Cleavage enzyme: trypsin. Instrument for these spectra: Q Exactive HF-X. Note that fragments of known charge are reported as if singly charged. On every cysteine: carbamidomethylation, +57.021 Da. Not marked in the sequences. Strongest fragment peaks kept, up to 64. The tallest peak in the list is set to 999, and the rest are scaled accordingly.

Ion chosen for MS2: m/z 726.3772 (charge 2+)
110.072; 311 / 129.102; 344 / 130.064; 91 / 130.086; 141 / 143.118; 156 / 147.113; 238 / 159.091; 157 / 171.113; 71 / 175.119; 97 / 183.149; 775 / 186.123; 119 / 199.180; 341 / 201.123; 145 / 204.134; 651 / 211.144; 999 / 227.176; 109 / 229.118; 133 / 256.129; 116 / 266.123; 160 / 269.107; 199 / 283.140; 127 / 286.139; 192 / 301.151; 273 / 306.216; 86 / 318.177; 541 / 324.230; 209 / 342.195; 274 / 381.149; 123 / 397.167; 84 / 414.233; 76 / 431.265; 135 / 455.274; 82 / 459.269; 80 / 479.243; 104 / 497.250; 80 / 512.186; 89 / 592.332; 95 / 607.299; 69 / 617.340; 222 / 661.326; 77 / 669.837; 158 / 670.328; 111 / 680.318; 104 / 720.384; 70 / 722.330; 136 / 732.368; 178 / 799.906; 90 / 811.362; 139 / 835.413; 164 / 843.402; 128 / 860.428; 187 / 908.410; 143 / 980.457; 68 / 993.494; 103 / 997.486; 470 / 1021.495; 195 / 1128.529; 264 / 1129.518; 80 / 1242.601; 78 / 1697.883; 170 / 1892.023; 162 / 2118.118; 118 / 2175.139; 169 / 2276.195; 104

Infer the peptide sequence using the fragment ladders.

With a charge of 2+, the precursor at m/z 726.3772 amounts to 1450.740 Da as a neutral molecule.

Starting from water plus a proton (19.018), the y series reads from the C-terminus:
y1 147.113: +128.095 = K
y2 204.134: +57.021 = G
y3 318.177: +114.043 = N
y4 431.265: +113.088 = L/I
y5 617.340: +186.075 = W
y6 732.368: +115.028 = D
y7 860.428: +128.060 = Q
y8 997.486: +137.058 = H
y9 1128.529: +131.043 = M
Interval from the last y ion to the full peptide (MH+): 323.22 = a gap that this step does not resolve

The b series is read from the N-terminus and starts from a proton (1.007):
b2 211.144: +210.137 = a gap that could be L/I + P
b3 324.230: +113.086 = L/I
b4 455.274: +131.044 = M
b5 592.332: +137.058 = H
b6 720.384: +128.052 = Q
b7 835.413: +115.029 = D
b8 1021.495: +186.082 = W

So far the sequence reads {210.137}LMHQDWLNGK, with masses in place of the unread parts. L = Leu or Ile.

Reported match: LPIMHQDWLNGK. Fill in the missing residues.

210.137 Da is LP, whose residues add up to 210.137.
Peptide mass: 1450.739 Da (calculated).

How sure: confident
Peak identities:
- y1, 147.113
- y2, 204.134
- y3, 318.177
- y4, 431.265
- y5, 617.340
- y6, 732.368
- y7, 860.428
- y8, 997.486
- y9, 1128.529
- y11^2, 669.837
- b2, 211.144
- b3, 324.230
- b4, 455.274
- b5, 592.332
- b6, 720.384
- b7, 835.413
- b8, 1021.495
- y1-18, 129.102
- y1-17, 130.086
- y2-18, 186.123
- y3-17, 301.151
- y4-17, 414.233
- y7-17, 843.402
- y8-17, 980.457
- y11-17^2, 661.326
- b3-18, 306.216
- a2, 183.149
- a8, 993.494
- internal-HQ, 266.123
- internal-MH, 269.107
- internal-HQD, 381.149
- internal-MHQ, 397.167
- internal-PIMH, 479.243
- internal-PIMHQ, 607.299
- internal-PIMHQD, 722.330
- imm(H), 110.072
- imm(W), 159.091